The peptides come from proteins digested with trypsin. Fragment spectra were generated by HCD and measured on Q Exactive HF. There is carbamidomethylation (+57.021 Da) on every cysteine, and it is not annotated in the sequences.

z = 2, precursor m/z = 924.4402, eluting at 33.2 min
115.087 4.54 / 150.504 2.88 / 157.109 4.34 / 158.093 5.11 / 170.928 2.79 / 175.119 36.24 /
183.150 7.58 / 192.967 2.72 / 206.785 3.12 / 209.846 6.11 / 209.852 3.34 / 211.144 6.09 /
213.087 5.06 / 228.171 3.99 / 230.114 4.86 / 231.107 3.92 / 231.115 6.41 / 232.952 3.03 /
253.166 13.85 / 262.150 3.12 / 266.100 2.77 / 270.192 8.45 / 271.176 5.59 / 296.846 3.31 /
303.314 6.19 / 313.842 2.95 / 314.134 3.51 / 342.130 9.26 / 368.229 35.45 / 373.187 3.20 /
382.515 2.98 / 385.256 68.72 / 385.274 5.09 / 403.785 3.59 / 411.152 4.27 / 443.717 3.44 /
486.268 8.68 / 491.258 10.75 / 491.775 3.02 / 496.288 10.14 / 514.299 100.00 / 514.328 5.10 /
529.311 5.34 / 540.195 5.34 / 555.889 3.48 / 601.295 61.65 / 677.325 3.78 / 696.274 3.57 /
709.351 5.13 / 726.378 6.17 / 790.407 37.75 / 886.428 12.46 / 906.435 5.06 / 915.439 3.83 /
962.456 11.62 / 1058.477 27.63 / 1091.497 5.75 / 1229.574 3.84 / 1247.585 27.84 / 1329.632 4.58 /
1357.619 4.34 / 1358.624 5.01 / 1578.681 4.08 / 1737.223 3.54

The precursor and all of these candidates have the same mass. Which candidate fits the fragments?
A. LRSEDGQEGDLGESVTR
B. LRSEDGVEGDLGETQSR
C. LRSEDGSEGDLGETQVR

B, that is, LRSEDGVEGDLGETQSR. Matched fragment ions of the b and y series: 6 for A, 16 for B and 6 for C.

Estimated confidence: high
Identified fragments: 601.295 is b(5), 790.407 is y(7), 175.119 is y(1), 1247.585 is y(12), 1058.477 is b(10), 253.166 is b(2)-NH3, 886.428 is b(8), 962.456 is y(9), 491.258 is y(4), 486.268 is b(4), 270.192 is b(2), 1091.497 is y(10), 158.093 is y(1)-NH3, 1358.624 is b(13)+i, 230.114 is internal-TQ, 1329.632 is a(13), 1357.619 is b(13), 157.109 is y(1)-H2O, 1578.681 is y(15), 1229.574 is y(12)-H2O, 915.439 is p-H2O(2+), 677.325 is y(6), 443.717 is b(8)(2+), 373.187 is y(3)-NH3, 262.150 is y(2)